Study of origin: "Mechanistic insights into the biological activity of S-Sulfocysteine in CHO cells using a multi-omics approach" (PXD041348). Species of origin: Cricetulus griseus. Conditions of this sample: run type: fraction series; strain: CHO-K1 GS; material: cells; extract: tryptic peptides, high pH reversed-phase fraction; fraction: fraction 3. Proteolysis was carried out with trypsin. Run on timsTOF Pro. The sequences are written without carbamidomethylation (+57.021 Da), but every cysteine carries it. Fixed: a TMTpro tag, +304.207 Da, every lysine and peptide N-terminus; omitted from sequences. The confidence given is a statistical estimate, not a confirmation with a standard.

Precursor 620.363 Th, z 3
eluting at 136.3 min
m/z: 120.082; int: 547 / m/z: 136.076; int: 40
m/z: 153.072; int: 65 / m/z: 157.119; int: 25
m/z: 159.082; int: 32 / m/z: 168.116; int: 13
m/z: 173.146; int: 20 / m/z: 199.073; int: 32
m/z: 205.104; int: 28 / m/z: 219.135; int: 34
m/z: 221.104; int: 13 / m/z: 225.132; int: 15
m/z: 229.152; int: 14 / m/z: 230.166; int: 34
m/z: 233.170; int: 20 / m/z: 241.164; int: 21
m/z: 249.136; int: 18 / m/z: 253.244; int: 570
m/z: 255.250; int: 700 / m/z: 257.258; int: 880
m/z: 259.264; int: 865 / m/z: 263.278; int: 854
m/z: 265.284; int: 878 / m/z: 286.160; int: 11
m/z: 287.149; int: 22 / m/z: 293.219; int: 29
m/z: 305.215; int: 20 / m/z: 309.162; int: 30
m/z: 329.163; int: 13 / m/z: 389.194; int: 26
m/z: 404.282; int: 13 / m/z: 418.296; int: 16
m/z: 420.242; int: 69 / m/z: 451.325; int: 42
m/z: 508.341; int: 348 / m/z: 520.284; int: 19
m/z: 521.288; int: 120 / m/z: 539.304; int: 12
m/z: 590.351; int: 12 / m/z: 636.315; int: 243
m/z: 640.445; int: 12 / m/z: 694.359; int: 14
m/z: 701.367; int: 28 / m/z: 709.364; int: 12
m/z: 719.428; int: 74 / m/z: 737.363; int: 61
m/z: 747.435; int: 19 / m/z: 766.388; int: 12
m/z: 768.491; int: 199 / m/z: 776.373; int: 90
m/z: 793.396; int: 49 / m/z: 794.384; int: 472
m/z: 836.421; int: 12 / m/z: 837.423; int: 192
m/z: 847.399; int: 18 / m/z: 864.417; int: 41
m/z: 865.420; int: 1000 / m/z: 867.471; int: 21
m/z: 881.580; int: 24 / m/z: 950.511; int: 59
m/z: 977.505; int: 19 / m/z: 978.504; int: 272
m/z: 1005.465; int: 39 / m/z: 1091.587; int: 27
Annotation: 508.34 y2 | 768.49 y4 | 881.58 y5 | 420.24 b1 | 521.29 b2 | 636.32 b3 | 737.36 b4 | 794.38 b5 | 865.42 b6 | 978.50 b7 | 1091.59 b8 | 776.37 b5-H2O | 709.36 a4 | 766.39 a5 | 837.42 a6 | 950.51 a7 | 120.08 immonium F | 305.22 intact tag
Rank 1: DTDTGALLFIGK
Estimated confidence: 0.99
Chemical formula: C72[13C]14H141N15[15N]4O25
Share of listed intensity explained: 40%
Bonds covered: 9 of 11
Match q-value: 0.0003
Neutral mass: 1858.067 Da